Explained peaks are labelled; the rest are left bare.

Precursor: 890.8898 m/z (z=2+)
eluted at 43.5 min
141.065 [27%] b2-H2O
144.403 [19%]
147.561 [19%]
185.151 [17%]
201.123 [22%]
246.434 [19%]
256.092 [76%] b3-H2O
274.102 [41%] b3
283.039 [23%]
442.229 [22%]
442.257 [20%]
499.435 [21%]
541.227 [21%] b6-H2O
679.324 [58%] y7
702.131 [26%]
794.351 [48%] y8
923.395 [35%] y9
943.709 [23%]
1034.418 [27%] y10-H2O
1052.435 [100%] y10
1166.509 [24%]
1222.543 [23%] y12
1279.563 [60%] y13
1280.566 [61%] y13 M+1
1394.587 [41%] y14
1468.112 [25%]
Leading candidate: GTDLDGGIEEDSGEGTTK
Estimated confidence: 0.90
Monoisotopic mass: 1779.7646 Da | Error: +0.2 ppm | Share of listed intensity explained: 69% | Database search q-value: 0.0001 | Neutral mass: 1779.765 Da | Stretches of unproven order: G1-D3, G7-I8, S12-K18

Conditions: Sample source (organism): Sparus aurata. Conditions of this sample: material: liver; trial: net handling; time: 45 days. For digestion, trypsin was used. MS/MS acquired on Q Exactive.